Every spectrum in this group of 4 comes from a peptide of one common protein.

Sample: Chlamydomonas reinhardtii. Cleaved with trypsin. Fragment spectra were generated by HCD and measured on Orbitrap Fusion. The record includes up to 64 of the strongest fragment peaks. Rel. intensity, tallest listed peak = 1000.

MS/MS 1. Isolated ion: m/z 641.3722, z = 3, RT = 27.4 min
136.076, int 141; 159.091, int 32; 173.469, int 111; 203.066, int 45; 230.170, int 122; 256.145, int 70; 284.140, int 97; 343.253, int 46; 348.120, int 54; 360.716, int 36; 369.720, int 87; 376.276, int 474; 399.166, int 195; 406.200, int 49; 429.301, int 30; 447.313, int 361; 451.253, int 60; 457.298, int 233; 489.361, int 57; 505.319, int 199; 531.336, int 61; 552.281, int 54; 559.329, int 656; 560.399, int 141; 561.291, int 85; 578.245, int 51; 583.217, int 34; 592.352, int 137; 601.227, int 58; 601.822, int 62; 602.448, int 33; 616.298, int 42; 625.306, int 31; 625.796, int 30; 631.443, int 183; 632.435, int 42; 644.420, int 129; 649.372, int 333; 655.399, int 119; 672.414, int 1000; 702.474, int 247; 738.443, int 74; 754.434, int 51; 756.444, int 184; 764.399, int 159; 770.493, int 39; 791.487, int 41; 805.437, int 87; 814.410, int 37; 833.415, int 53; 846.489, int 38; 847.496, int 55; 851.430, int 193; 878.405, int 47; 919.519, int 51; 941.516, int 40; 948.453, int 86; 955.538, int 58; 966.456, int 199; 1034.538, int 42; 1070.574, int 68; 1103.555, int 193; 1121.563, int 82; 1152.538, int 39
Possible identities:
* [+229.1629]-AGVPTTYDSVAALAK[+229.1629] (firm, 99%)
Fragment matches: [(376.276, "y1+"), (447.313, "y2+"), (702.474, "y5+"), (457.298, "b3+"), (1103.555, "b9-H2O+"), (756.444, "b6+"), (631.443, "y4+"), (560.399, "y3+"), (136.076, "imm. Y"), (230.170, "whole tag"), (655.399, "b5+"), (1121.563, "b9+"), (738.443, "b6-H2O+"), (919.519, "b7+"), (578.245, "internal-PTTYD"), (1034.538, "b8+"), (429.301, "a3+")]

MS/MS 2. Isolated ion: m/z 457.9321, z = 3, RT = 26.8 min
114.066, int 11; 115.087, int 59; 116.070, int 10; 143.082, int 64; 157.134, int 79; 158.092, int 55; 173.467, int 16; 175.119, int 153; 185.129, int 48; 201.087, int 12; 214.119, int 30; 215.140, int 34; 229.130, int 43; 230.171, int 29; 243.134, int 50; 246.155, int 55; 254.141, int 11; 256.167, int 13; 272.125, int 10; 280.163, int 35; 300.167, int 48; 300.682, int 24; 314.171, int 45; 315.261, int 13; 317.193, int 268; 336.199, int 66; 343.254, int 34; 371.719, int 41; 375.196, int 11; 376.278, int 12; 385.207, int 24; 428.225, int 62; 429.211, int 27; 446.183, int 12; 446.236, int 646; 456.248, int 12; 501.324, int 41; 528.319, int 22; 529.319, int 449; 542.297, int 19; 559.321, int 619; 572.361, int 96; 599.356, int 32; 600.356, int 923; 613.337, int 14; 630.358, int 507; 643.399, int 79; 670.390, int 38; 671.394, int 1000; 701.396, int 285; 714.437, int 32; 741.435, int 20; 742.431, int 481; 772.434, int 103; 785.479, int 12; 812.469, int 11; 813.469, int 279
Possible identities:
* [+229.1629]-LDAAAAALEAAR (firm, 99%)
Fragment matches: [(671.394, "b5+"), (600.356, "b4+"), (446.236, "y4+"), (559.321, "y5+"), (630.358, "y6+"), (742.431, "b6+"), (529.319, "b3+"), (701.396, "y7+"), (813.469, "b7+"), (317.193, "y3+"), (175.119, "y1+"), (772.434, "y8+"), (572.361, "a4+"), (157.134, "internal-AL-CO"), (643.399, "a5+"), (143.082, "internal-AA"), (428.225, "y4-H2O+"), (115.087, "internal-AA-CO"), (158.092, "y1-NH3+"), (246.155, "y2+"), (243.134, "internal-LE"), (185.129, "internal-AL"), (300.167, "y3-NH3+"), (314.171, "internal-ALE"), (229.130, "y2-NH3+"), (501.324, "a3+"), (280.163, "y5++"), (343.254, "b1+"), (215.140, "internal-LE-CO"), (714.437, "a6+"), (214.119, "internal-AAA"), (230.171, "whole tag"), (429.211, "y4-NH3+"), (385.207, "internal-AALE"), (542.297, "y5-NH3+"), (613.337, "y6-NH3+"), (315.261, "a1+"), (256.167, "internal-AAL"), (201.087, "internal-EA"), (272.125, "internal-EAA")]

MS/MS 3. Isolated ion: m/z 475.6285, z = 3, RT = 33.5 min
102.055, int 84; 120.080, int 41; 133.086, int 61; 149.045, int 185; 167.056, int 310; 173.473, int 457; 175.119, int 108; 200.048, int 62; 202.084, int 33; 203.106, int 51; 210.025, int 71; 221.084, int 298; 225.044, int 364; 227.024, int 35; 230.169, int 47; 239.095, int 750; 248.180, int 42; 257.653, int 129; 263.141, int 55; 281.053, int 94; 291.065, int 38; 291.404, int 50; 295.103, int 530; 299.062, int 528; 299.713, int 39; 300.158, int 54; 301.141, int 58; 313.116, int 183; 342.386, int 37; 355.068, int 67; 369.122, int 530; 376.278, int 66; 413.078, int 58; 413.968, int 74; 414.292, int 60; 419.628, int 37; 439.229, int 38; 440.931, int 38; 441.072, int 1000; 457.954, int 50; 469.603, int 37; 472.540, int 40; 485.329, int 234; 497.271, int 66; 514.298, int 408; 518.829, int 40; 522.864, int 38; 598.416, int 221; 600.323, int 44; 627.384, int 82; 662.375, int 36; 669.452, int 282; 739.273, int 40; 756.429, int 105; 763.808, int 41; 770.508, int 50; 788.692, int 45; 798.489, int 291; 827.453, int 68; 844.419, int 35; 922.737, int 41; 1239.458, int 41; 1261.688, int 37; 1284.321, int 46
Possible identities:
* [+229.1629]-LAALAELPLER (firm, 99%)
Fragment matches: [(514.298, "y4+"), (798.489, "b6+"), (669.452, "b5+"), (485.329, "b3+"), (598.416, "b4+"), (257.653, "y4++"), (175.119, "y1+"), (756.429, "y6+"), (102.055, "imm. E"), (627.384, "y5+"), (827.453, "y7+"), (497.271, "y4-NH3+"), (414.292, "b2+"), (230.169, "whole tag")]

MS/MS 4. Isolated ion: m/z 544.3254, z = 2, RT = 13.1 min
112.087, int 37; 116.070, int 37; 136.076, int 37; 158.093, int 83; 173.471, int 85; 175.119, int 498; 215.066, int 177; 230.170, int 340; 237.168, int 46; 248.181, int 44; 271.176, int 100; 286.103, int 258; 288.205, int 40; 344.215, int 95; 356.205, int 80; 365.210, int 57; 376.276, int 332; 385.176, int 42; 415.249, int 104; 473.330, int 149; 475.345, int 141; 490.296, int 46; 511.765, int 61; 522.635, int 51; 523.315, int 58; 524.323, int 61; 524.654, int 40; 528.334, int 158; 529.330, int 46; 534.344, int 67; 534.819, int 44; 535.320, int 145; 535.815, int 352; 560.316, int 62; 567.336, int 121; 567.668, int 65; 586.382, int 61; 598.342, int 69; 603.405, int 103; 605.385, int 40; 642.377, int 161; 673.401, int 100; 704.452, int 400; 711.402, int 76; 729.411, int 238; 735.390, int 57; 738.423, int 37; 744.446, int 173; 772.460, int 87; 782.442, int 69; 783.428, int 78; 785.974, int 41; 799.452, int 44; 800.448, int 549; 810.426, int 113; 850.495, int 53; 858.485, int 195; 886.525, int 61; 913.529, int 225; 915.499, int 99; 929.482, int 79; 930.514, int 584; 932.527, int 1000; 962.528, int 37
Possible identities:
* [+229.1629]-NLANSALR (good, 90%)
* [+229.1629]-NALNSALR (speculative, 5%)
Fragment matches under the best match: [(800.448, "b6+"), (175.119, "y1+"), (535.815, "precursor-NH3++"), (230.170, "whole tag"), (729.411, "b5+"), (913.529, "b7+"), (744.446, "y7+"), (642.377, "b4+"), (528.334, "b3+"), (535.320, "precursor-H2O++"), (271.176, "y2-NH3+"), (344.215, "b1+"), (158.093, "y1-NH3+"), (783.428, "b6-NH3+"), (711.402, "b5-H2O+"), (782.442, "b6-H2O+"), (560.316, "y5+"), (288.205, "y2+"), (112.087, "imm. R-NH3")]

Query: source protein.
SAP domain-containing protein (CHLRE_15g635650v5, A0A0M5MUP5).